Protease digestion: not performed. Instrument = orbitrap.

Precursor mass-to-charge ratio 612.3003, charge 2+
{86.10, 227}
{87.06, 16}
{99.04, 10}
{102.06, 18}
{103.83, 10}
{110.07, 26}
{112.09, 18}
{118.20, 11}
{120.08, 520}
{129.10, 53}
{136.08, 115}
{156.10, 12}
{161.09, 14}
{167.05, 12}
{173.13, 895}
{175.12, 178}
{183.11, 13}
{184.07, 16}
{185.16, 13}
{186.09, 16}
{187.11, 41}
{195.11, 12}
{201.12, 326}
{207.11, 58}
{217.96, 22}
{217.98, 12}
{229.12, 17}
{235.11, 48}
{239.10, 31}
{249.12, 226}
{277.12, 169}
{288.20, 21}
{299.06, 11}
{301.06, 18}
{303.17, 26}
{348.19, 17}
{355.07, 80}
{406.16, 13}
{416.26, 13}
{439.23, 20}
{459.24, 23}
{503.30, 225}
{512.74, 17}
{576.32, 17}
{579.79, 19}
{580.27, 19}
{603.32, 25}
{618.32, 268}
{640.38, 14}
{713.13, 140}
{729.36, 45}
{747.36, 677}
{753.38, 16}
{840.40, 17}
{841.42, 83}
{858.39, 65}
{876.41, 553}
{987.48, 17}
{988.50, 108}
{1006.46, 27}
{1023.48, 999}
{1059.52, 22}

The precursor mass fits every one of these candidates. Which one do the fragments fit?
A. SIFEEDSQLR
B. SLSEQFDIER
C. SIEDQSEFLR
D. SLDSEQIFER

Option A, SIFEEDSQLR.

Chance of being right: 99%
Identified fragments: y1 (175.12); y2 (288.20); y3 (416.26); y4 (503.30); y5 (618.32); y6 (747.36); y7 (876.41); y8 (1023.48); b2 (201.12); b3 (348.19); y6-H2O (729.36); y7-H2O (858.39); y8-NH3 (1006.46); b2-H2O (183.11); a2 (173.13); int. FE-CO (249.12); int. FE (277.12); int. FEE (406.16); immonium L/I (86.10); immonium E (102.06); immonium R-NH3 (112.09); immonium F (120.08)